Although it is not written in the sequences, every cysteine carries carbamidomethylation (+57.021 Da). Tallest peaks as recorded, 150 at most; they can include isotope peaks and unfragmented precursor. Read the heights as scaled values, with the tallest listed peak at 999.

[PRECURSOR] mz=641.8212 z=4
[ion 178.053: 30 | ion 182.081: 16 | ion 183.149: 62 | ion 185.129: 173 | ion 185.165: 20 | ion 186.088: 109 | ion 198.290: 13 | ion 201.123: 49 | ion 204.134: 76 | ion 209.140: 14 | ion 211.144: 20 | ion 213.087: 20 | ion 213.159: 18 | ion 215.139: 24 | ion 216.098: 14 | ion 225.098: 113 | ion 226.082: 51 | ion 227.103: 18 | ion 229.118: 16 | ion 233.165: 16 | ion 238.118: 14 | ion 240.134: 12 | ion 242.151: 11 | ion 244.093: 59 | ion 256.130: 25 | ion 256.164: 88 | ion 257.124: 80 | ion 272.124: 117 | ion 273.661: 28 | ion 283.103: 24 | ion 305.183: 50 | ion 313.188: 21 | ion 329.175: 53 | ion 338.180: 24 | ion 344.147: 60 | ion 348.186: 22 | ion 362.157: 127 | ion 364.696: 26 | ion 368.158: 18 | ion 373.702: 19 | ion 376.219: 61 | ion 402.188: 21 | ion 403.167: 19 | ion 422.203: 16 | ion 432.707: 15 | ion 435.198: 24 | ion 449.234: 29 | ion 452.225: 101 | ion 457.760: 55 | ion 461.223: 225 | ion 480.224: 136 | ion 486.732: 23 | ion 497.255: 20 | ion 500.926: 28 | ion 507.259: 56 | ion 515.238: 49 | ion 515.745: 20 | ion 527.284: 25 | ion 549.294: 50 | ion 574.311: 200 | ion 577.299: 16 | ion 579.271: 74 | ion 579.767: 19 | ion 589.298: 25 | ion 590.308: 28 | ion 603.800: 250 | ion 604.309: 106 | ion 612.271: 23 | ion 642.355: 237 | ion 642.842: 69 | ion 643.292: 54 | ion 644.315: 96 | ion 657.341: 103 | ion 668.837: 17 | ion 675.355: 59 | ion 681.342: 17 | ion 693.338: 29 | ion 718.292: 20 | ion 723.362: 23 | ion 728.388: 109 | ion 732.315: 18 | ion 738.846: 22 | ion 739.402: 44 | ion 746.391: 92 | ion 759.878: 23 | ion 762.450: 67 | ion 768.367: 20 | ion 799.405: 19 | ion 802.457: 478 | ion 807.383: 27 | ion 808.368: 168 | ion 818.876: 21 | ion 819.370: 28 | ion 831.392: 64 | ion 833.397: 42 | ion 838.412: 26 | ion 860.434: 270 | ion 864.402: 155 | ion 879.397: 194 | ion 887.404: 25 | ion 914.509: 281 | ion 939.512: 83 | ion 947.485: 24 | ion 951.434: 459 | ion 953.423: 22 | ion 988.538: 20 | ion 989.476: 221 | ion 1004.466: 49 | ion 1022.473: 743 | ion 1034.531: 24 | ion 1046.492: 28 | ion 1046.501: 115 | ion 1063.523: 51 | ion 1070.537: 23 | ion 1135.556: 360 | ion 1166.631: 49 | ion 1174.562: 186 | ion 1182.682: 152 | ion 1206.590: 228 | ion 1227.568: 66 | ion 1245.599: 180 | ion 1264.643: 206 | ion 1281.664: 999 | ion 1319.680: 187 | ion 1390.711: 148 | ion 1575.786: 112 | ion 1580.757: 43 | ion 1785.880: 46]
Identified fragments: y10+ at 1022.473, y9+ at 951.434, y11+ at 1135.556, b8+ at 860.434, y12++ at 603.800, y12+ at 1206.590, b4+ at 461.223, b9+ at 989.476, b5+ at 574.311, y13+ at 1319.680, b11+ at 1174.562, b12+ at 1245.599, AI internal at 185.129, y8+ at 864.402, y14+ at 1390.711, b3+ at 362.157, b10+ at 1046.501, b2+ at 225.098, y16+ at 1575.786, AN internal at 186.088, b7-H2O+ at 728.388, b6-H2O+ at 657.341, y6+ at 644.315, b7+ at 746.391, AIA internal at 256.164, GQA internal at 257.124, y2+ at 204.134, b11-NH3++ at 579.271, b12-H2O+ at 1227.568, y4+ at 376.219, b3-H2O+ at 344.147, b6+ at 675.355, NE internal at 244.093, y5+ at 507.259, b6-H2O++ at 329.175, NE-H2O internal at 226.082, y3+ at 305.183, y10-H2O+ at 1004.466, b10-NH3++ at 515.238, y7+ at 807.383, b7-H2O++ at 364.696, IT internal at 215.139, b6++ at 338.180, b9-NH3++ at 486.732, y15++ at 759.878, QAI internal at 313.188, VI-CO internal at 185.165, b7++ at 373.702, VI internal at 213.159, b8-NH3++ at 422.203, y8++ at 432.707, ASG internal at 216.098
Peptide: SHHVITANEGQAIALASGYHMATGK [99%]
Mods: none
Explained intensity: 55%
From protein: 2-hydroxyacyl-CoA lyase 2 (NEMVEDRAFT_v1g168076, A7S9N4)
Location: 113-137
Order taken from the database: S1-H2, G24-K25

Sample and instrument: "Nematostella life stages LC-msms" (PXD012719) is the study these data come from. The material is from Nematostella vectensis. Protein cleavage by trypsin. What were the spectra measured on? Q Exactive. Charge deconvolution was applied to those fragments whose charge was readable.